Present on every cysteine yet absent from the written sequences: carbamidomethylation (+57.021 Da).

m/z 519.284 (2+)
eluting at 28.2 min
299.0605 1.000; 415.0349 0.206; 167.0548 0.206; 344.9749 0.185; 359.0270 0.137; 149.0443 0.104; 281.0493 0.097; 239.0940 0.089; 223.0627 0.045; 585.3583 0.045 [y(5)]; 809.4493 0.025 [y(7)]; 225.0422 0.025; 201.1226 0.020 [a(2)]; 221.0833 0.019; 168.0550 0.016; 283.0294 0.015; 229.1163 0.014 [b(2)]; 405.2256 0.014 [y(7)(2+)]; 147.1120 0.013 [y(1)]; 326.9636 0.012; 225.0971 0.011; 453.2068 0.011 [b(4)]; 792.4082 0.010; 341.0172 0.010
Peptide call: VESHPVLEK (high)
Calculated mass: 1036.5553 Da | Intensity explained: 6% | Organism: Homo sapiens | Observed mass: 1036.553 Da

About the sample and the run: The sample originates from Homo sapiens. Tandem mass spectra were obtained by HCD.